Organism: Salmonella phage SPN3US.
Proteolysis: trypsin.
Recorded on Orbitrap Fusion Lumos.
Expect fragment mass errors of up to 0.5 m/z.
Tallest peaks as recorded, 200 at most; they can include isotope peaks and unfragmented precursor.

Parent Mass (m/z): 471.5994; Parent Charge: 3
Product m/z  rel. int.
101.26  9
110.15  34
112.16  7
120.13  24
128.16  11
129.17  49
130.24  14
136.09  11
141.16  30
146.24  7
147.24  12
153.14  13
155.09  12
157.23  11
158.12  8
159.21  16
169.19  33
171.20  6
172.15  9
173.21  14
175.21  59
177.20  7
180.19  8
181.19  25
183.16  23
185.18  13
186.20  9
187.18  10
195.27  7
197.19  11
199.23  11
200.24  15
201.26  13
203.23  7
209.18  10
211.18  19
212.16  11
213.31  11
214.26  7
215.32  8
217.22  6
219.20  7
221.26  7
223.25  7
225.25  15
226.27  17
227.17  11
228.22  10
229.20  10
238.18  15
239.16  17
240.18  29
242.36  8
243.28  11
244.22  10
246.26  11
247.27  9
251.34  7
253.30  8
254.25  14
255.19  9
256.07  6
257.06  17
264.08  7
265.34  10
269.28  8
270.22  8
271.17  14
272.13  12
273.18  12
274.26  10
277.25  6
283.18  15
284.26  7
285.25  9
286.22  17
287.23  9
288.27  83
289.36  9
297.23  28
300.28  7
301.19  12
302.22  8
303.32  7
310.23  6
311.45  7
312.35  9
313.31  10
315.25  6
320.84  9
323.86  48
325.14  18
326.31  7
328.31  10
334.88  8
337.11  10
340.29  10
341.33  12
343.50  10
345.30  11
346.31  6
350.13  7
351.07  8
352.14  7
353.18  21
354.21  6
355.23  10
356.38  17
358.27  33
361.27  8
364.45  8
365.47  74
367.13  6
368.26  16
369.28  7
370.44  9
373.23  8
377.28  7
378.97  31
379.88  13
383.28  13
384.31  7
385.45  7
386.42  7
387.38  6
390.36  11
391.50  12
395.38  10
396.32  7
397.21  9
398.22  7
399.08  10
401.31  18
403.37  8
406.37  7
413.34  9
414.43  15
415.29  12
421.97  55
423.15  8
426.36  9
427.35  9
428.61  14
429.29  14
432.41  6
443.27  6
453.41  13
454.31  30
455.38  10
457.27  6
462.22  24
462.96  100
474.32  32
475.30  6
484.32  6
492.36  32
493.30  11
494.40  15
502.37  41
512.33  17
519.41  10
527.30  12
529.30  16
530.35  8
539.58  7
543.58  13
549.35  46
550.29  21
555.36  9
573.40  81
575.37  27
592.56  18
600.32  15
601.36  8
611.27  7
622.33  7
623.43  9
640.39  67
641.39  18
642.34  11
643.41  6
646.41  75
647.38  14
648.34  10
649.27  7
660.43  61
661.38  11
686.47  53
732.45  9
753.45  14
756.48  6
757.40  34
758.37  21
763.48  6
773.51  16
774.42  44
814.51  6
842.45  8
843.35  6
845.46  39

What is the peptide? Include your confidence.
KASAPGQISVADLR
Reliability: very strong

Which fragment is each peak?
172.15 a2, 175.21 y1, 200.24 b2, 270.22 b3-NH3 or y2-H2O, 288.27 y2, 320.84 b7^2, 340.29 b4-H2O, 358.27 b4, 377.28 b8^2, 403.37 y3, 457.27 y4-NH3, 474.32 y4, 475.30 y4 M+1, 512.33 b6, 573.40 y5, 640.39 b7, 641.39 b7 M+1, 660.43 y6, 661.38 y6 M+1, 753.45 b8, 773.51 y7

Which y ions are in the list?
y1, y2, y3, y4, y5, y6 and y7.

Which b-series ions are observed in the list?
b2, b4, b6, b7 and b8.